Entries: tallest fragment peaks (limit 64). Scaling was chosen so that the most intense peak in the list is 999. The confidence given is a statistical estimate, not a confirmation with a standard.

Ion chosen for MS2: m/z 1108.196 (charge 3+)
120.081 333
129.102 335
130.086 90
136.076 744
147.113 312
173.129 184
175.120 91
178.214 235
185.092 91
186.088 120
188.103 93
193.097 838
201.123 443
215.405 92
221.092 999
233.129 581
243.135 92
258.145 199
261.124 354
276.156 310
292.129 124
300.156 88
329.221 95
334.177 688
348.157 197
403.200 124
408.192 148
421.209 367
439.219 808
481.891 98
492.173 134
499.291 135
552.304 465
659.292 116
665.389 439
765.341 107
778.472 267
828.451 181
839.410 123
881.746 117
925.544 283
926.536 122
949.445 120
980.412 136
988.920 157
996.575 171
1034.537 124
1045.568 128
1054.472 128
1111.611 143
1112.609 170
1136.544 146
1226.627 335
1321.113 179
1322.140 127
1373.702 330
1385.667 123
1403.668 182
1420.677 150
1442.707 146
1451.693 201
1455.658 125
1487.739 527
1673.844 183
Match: GYLSPYFSTNKENM(+15.99)SVNFDDAFILIYEK isolated at M+1 [good, 90%]
PTMs: oxidation on M14 | Calculated mass: 3320.5587 Da | Bonds covered: 16 of 27 | Residues whose order the peaks leave open: G1-Y2, P5-M14, S15-V16
Interpreted peaks:
* 147.11 = y1 +K
* 276.16 = y2 +E
* 439.22 = y3 +Y
* 552.30 = y4 +I
* 665.39 = y5 +L
* 778.47 = y6 +I
* 925.54 = y7 +F
* 996.58 = y8 +A
* 1111.61 = y9 +D
* 1226.63 = y10 +D
* 1373.70 = y11 +F
* 1487.74 = y12 +N
* 1673.84 = y14 +SV
* 221.09 = b2 +GY
* 334.18 = b3 +L
* 421.21 = b4 +S
* 129.10 = y1-18
* 130.09 = y1-17
* 258.15 = y2-18
* 403.20 = b4-18
* 193.10 = a2
* 173.13 = internal-LS-28
* 185.09 = internal-SP
* 201.12 = internal-LS
* 233.13 = internal-PY-28
* 261.12 = internal-PY
* 348.16 = internal-SPY
* 408.19 = internal-PYF
* 492.17 = internal-NFDD
* 120.08 = immonium F
* 136.08 = immonium Y
* 926.54 = y7 isotope
* 1112.61 = y9 isotope

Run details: The material is from Borreliella burgdorferi.